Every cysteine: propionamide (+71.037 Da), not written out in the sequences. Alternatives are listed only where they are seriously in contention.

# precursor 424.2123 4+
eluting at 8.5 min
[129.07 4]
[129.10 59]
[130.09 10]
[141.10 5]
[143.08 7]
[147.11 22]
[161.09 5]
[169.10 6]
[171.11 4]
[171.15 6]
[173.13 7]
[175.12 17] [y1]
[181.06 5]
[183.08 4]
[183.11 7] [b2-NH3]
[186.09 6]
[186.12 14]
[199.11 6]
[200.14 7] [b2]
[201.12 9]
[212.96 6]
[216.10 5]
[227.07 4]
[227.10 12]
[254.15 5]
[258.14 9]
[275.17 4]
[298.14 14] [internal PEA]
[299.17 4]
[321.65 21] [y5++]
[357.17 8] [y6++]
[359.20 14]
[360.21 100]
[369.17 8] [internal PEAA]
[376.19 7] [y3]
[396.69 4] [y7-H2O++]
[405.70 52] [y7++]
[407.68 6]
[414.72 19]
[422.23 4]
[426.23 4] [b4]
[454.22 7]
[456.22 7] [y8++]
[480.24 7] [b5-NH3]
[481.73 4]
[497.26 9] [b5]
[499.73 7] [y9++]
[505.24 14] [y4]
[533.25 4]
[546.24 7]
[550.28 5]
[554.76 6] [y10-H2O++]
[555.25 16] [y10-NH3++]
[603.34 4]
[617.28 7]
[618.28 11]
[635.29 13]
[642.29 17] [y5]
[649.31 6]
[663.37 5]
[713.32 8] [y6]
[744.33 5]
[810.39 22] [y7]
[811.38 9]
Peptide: AKPEAAQSTPAHENSR
ID confidence: 0.99
Modifications: none; Elemental formula: C69H112N24O26; Calculated mass: 1692.8180 Da; Bond coverage: 11 of 15; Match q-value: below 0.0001; From protein: Coronin-7 (CORO7, Q0V8F1); Protein positions: 199-214; Protein's organism: Bos taurus; Order not fixed by the main ion series: A1-K2, P3-E4, A6-Q7, N14-S15

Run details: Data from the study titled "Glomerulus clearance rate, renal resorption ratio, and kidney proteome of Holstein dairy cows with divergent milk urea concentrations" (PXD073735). The biological material was derived from Bos taurus. Digestion enzyme: trypsin. Data were collected on Q Exactive HF.